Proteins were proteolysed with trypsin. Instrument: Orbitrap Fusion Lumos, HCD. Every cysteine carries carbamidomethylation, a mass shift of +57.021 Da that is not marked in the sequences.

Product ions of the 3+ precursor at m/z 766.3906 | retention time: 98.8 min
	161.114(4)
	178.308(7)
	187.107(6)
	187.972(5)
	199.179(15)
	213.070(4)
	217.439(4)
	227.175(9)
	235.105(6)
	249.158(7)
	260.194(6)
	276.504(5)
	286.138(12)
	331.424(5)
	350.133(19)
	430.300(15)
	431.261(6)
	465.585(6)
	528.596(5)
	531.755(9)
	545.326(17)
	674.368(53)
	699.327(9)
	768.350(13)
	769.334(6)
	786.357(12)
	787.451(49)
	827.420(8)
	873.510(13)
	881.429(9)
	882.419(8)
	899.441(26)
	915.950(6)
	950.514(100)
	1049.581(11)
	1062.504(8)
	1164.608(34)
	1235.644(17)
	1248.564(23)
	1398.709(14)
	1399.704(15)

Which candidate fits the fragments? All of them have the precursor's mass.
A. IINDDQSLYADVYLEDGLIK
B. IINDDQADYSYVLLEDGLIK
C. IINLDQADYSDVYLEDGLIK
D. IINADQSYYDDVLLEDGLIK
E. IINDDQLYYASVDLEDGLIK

A, namely IINDDQSLYADVYLEDGLIK.

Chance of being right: 99%
Peak identities: 199.179 is a2 | 227.175 is b2 | 235.105 is int(YA) | 260.194 is y2 | 286.138 is int(ADV) | 350.133 is int(YAD) | 430.300 is y4 | 545.326 is y5 | 674.368 is y6 | 699.327 is b6 | 768.350 is b7-H2O | 769.334 is b7-NH3 | 786.357 is b7 | 787.451 is y7 | 881.429 is b8-H2O | 882.419 is b8-NH3 | 899.441 is b8 | 950.514 is y8 | 1049.581 is y9 | 1062.504 is b9 | 1164.608 is y10 | 1235.644 is y11 | 1248.564 is b11 | 1398.709 is y12 | 1399.704 is y12 isotope